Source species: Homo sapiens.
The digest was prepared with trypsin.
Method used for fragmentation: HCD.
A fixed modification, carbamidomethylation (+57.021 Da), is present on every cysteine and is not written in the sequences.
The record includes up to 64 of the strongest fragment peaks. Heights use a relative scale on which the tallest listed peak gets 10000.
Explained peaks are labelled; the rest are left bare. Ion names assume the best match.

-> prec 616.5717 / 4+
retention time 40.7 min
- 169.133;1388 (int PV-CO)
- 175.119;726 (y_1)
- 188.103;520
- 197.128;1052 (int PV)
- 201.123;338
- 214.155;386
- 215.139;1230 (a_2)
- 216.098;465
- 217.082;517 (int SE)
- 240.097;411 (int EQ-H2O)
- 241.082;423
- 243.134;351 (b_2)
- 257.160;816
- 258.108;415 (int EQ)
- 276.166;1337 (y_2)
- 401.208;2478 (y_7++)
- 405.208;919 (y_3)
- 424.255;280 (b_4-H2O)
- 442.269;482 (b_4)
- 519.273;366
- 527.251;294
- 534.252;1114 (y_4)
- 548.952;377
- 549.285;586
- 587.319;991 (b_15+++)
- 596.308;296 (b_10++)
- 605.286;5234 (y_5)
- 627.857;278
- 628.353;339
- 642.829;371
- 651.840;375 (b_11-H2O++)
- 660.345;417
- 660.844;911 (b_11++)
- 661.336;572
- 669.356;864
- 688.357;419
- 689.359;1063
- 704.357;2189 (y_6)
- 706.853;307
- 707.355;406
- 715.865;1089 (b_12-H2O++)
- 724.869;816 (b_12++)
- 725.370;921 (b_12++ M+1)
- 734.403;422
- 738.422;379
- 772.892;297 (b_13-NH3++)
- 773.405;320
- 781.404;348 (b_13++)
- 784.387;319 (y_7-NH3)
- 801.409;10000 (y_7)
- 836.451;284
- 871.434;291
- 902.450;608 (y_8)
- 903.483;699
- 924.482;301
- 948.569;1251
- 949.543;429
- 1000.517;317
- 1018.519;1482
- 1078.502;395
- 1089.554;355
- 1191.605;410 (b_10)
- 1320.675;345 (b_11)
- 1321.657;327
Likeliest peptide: ELKAYKSELEEQLTPVAEETR
Confidence: very strong, 99%
Modified residues: none | Molecular formula: C107H175N27O39 | Mass error: +1.5 ppm | Share of listed intensity explained: 69% | Backbone bonds with an ion: 13 of 20 | Organism: Homo sapiens | Measured neutral mass: 2462.258 Da | Order not shown by the fragments: E1-L2, K3-A4, Y5-E10